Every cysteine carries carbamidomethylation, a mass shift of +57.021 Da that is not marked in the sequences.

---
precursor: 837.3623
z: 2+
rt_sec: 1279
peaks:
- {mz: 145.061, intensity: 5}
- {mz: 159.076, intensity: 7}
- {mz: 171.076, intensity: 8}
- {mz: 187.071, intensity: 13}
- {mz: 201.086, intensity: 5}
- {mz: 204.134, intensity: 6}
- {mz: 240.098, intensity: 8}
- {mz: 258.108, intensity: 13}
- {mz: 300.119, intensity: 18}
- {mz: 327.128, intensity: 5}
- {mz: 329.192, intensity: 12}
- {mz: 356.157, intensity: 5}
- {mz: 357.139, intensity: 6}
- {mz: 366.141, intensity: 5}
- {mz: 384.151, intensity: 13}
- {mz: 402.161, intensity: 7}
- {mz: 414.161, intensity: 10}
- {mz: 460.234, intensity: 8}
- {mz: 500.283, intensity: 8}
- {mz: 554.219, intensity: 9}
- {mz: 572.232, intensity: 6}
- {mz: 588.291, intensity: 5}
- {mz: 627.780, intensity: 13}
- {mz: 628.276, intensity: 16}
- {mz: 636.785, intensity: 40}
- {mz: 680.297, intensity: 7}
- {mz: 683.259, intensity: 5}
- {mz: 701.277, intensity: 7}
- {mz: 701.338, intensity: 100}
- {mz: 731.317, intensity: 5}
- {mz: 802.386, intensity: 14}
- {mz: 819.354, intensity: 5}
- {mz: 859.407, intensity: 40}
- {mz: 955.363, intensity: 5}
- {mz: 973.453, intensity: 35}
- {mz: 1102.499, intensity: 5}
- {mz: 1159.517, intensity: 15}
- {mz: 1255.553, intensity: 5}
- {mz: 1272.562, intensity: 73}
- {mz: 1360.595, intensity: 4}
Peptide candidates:
- GEAGSP(+15.99)GENGTP(+15.99)GAMGPR, 90%
Monoisotopic mass: 1672.7111 Da
Matched intensity: 90%
Bond coverage: 13 of 17
Source protein: Collagen, type I, alpha 1a (col1a1a, A0A671YMN4)
Residues: 269-286
Protein's organism: Sparus aurata
Precursor neutral mass: 1672.710 Da
Order taken from the database: G1-E2, G13-A14, G16-R18
Marked peaks: 145.061 internal-GS | 159.076 a2 | 171.076 internal-P(+15.99)G | 187.071 b2 | 201.086 internal-EA | 240.098 b3-H2O | 258.108 b3 | 300.119 internal-P(+15.99)GE | 329.192 y3 | 384.151 b5-H2O | 402.161 b5 | 414.161 internal-P(+15.99)GEN | 460.234 y4 | 554.219 b7-H2O | 572.232 b7 | 588.291 y6 | 627.780 y13-H2O²⁺ | 628.276 y13-NH3²⁺ | 636.785 y13²⁺ | 680.297 y14²⁺ | 683.259 b8-H2O | 701.277 b8 | 701.338 y7 | 802.386 y8 | 859.407 y9 | 973.453 y10 | 1102.499 y11 | 1159.517 y12 | 1272.562 y13

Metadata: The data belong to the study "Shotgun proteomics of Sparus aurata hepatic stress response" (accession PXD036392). The sample originates from Sparus aurata. Cleaved with trypsin. The mass spectrometer was Q Exactive.